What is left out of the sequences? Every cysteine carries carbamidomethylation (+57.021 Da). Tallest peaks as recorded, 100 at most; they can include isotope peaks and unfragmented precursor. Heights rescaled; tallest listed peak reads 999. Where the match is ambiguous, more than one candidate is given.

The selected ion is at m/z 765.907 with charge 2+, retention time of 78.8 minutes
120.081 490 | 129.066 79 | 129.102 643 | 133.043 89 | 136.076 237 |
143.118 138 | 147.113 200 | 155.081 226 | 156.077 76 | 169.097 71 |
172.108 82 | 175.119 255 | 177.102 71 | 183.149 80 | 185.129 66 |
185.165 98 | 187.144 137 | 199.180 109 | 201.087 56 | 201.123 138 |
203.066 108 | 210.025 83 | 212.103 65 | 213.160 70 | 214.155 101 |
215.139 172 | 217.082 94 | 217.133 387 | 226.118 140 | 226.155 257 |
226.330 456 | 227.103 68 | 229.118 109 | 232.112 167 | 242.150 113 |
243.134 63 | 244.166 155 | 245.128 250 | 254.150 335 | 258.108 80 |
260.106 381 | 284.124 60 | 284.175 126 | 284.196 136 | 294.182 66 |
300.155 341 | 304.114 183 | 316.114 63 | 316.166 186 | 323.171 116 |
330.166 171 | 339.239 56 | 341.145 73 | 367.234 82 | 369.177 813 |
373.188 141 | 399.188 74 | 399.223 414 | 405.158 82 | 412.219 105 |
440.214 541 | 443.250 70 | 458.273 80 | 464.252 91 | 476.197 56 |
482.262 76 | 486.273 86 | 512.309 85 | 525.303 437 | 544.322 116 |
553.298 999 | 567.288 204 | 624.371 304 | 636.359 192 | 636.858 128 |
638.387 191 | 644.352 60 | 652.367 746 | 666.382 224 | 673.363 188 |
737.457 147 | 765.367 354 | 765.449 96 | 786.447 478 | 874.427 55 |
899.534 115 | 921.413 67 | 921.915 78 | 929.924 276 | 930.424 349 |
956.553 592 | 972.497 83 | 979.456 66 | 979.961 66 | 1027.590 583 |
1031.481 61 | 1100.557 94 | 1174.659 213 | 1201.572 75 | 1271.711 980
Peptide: VCPFAGILENGVVR
Conf.: almost certain, 99%
Theoretical neutral mass: 1529.8024 Da | Matched intensity: 29% | Cleavages seen: 9 of 13 | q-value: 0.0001 | Species: Rattus norvegicus | Observed mass: 1529.799 Da | Order not fixed by the main ion series: V1-C2, N10-V13
What each peak is: 175.119: y1, 544.322: y5, 673.363: y6, 786.447: y7, 899.534: y8, 956.553: y9, 1027.590: y10, 1174.659: y11, 1271.711: y12, 636.359: y12²⁺, 260.106: b2, 232.112: a2, 242.150: int. AGI, 284.196: int. GIL, 316.166: int. PFA, 373.188: int. PFAG, 405.158: int. CPF, 476.197: int. CPFA, 486.273: int. PFAGI, 120.081: immonium F, 133.043: immonium C(cam), 636.858: y12²⁺+i

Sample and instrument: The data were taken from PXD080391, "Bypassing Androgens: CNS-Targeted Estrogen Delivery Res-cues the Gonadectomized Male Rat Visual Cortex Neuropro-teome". The sample under study is from Rattus norvegicus. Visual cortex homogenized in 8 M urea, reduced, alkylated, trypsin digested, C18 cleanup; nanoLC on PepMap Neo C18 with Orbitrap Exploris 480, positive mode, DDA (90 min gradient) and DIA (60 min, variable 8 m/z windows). The sample: strain: Brown Norway; material: visual cortex. The digest was prepared with trypsin. Analysis was carried out on Orbitrap Exploris 480.